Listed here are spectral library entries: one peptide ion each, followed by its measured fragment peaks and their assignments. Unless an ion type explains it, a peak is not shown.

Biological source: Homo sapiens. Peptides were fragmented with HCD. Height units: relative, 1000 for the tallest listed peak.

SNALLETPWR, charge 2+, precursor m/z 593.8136
157.133:92 AL-CO internal
174.087:37 a2
175.119:132 y1
184.072:43 b2-H2O
185.056:113 b2-NH3
185.128:52 AL internal
202.082:1000 b2
255.108:89 b3-H2O
256.091:88 b3-NH3
273.119:986 b3
284.138:56 PW internal
299.172:44 NAL internal
358.207:66 a4
368.193:49 b4-H2O
369.177:63 b4-NH3
386.202:125 b4
441.223:130 y3-NH3
458.251:235 y3
559.299:555 y4
670.332:140 y5-H2O
688.340:648 y5
783.418:55 y6-H2O
801.424:814 y6
914.508:306 y7
985.545:169 y8
Estimated confidence: 0.99